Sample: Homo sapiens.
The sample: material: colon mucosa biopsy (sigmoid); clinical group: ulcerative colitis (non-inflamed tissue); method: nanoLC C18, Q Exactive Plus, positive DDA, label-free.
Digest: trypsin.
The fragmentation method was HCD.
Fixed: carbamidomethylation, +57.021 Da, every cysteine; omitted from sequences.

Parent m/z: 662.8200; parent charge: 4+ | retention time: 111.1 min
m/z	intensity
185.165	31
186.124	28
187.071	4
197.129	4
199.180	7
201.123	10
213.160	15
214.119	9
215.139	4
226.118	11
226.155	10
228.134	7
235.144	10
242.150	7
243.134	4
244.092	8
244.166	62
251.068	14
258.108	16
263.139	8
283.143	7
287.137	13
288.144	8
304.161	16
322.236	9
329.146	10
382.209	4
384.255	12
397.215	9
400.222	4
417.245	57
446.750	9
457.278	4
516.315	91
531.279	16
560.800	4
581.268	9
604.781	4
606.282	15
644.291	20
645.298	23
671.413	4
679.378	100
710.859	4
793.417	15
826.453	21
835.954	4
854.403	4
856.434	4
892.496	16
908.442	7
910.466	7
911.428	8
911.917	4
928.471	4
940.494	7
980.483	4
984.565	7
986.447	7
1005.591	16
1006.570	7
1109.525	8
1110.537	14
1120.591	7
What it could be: {"IVKADEHVIDQGDDGDNFYVIER at M+1": 0.85, "another sequence or form": 0.15}
PTMs: none
Formula: C115H175N31O41
Theoretical neutral mass: 2646.2562 Da
Intensity explained: 54%
Protein match: cAMP-dependent protein kinase type II-alpha regulatory subunit (PRKAR2A, P13861)
Measured neutral mass: 2647.251 Da (M+1 peak)
Residues whose order the peaks leave open: I1-V2, K3-H7, Q11-D13, D14-D16, E22-R23
Fragment assignments:
304.161,y2
417.245,y3
516.315,y4
679.378,y5
826.453,y6
940.494,y7
213.160,b2
793.417,b7
397.215,b7²⁺
892.496,b8
446.750,b8²⁺
1005.591,b9
1120.591,b10
560.800,b10²⁺
710.859,b13²⁺
854.403,b16²⁺
911.428,b17²⁺
287.137,y2-NH3
400.222,y3-NH3
185.165,a2
187.071,internal AD
215.139,internal IE-CO
235.144,internal YV-CO
243.134,internal IE
244.092,internal DQ
263.139,internal YV